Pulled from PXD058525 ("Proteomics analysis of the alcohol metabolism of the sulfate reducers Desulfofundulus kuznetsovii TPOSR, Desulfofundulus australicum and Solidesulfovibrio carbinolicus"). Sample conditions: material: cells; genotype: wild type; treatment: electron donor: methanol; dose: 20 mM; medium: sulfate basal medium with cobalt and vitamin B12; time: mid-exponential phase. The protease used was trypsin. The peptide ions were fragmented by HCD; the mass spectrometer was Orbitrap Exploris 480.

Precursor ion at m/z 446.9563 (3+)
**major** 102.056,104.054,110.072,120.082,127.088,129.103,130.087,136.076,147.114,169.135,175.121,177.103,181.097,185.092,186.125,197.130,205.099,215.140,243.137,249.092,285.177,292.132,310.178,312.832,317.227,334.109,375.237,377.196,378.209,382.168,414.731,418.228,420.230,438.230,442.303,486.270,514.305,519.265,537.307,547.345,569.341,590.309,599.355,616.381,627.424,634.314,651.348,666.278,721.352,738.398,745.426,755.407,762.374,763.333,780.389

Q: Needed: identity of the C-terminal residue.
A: K (lysine).

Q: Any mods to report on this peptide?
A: No, none.

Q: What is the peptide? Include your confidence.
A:
  RLSELLGKPVVK: very high

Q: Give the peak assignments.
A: 102.056 = E immonium, 127.088 = b2-NH3++, 129.103 = y1-H2O, 130.087 = y1-NH3, 147.114 = y1, 442.303 = y4, 486.270 = b4, 547.345 = b10++, 599.355 = b5, 627.424 = y6

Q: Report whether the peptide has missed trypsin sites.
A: 1 altogether: after R1.

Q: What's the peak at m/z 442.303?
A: The m/z 442.303 peak is y4, meaning the last 4 residues (PVVK), charge 1+.

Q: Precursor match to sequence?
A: Calculated m/z 446.9538 implies an error of +5.7 ppm.